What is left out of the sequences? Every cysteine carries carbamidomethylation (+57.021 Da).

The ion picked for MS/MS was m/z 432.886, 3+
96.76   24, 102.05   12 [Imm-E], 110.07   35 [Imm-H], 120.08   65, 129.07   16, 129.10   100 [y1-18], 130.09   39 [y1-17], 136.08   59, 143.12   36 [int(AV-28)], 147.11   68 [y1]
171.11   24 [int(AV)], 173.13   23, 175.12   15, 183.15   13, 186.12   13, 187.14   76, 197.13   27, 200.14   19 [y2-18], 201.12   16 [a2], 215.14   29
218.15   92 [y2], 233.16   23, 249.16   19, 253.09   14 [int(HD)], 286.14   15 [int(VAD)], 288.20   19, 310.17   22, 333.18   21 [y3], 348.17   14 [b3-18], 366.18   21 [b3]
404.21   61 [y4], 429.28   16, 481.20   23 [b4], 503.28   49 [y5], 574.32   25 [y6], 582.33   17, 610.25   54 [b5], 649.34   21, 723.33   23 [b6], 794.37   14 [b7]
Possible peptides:
1. DIHDELAVADAK: 99%
Mods: none
Monoisotopic mass: 1295.6357 Da
Intensity explained: 61%
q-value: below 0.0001
Protein: Nucleolar protein 58 (TRIADDRAFT_30778, B3S885)
Residues: 83-94
Neutral mass: 1295.636 Da
Order taken from the database: D1-H3

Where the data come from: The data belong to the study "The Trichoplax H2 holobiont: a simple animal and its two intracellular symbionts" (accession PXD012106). The specimen is from Trichoplax sp. H2. Sample conditions: material: whole animals. Proteins were subjected to digestion with trypsin. Note that the data were acquired on Q Exactive with HCD fragmentation.